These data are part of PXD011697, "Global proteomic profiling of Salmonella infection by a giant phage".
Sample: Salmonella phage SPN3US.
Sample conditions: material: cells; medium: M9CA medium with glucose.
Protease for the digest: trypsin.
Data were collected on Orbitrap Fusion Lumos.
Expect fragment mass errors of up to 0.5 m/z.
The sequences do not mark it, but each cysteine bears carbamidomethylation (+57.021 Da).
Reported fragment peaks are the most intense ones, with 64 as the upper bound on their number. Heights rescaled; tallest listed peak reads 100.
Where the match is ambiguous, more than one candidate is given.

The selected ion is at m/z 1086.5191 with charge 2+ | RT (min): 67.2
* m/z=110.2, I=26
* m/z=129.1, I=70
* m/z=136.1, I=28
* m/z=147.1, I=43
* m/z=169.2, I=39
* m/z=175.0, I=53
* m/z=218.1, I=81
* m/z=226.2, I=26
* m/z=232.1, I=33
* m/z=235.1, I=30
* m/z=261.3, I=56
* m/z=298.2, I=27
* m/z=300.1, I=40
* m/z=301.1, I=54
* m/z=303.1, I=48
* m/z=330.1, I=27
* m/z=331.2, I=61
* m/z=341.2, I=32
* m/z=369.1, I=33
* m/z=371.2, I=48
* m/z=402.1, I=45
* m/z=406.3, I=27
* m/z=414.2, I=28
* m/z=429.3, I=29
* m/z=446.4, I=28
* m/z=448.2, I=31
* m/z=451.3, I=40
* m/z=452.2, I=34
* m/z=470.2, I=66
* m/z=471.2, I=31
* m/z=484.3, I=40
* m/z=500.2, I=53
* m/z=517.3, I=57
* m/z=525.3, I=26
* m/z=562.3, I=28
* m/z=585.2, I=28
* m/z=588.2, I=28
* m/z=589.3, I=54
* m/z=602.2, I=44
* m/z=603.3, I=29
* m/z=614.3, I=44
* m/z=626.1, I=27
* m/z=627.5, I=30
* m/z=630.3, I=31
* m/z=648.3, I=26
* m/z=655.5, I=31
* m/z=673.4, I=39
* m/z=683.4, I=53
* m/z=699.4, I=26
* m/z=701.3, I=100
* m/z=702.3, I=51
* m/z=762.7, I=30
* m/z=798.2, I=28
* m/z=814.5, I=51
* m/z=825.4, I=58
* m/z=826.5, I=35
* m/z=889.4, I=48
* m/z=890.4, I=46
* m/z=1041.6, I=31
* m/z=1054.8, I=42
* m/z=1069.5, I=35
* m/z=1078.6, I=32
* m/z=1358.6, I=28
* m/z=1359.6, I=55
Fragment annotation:
y1 +K: 147.1
y3 +PG: 301.1
y4 +M[Oxidation]: 448.2
y6 +SI: 648.3
y9 +PGS: 889.4
y13: 1358.6
b2 +CG: 218.1
b3 +I: 331.2
b5 +GE: 517.3
b6 +I: 630.3
b7 +A: 701.3
b8 +I: 814.5
y1-H2O: 129.1
b7-H2O: 683.4
a3: 303.1
b7 13C: 702.3
Matches:
* CGIGEIAIPENEPGSSIM[Oxidation]PGK, 99%
Mods: oxidation on M18 | Calculated monoisotopic mass: 2171.0239 Da | Share of listed intensity explained: 32% | Order not fixed by the main ion series: C1-G2, G4-E5, P9-E12, P13-S15, S16-I17, P19-G20